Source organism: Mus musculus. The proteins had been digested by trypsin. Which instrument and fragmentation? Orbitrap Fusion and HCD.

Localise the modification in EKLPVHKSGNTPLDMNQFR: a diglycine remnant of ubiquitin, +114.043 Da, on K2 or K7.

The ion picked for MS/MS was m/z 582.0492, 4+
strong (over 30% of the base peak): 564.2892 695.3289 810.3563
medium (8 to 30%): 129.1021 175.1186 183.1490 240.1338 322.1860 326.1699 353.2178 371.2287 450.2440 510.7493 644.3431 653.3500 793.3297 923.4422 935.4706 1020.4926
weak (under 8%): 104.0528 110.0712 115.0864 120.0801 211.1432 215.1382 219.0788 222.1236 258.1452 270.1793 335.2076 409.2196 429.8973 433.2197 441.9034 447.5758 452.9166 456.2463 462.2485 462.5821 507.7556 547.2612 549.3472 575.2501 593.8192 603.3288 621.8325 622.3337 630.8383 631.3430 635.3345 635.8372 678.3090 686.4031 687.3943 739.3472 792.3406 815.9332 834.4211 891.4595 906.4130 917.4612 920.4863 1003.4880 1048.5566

Modification at K7 explains b2 at 258.1452 and b3 at 371.2287; modification at K2 does not. The modification is located at K7, i.e. EKLPVHK(gg)SGNTPLDMNQFR.

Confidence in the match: firm
Peaks accounted for: imm(M) (104.0528) | imm(H) (110.0712) | imm(F) (120.0801) | y1 (175.1186) | internal LP-28 (183.1490) | internal LP (211.1432) | b2-18 (240.1338) | b2 (258.1452) | y2 (322.1860) | internal PLD (326.1699) | b3-18 (353.2178) | b3 (371.2287) | y3-17 (433.2197) | y3 (450.2440) | y8^2 (510.7493) | y4-17 (547.2612) | y4 (564.2892) | b10-18^2 (593.8192) | b11-18^2 (644.3431) | b11^2 (653.3500) | y5-17 (678.3090) | b6-18 (686.4031) | y5 (695.3289) | y6-18 (792.3406) | y6-17 (793.3297) | y6 (810.3563) | b14^2 (815.9332) | y7-17 (906.4130) | y7 (923.4422) | y8 (1020.4926)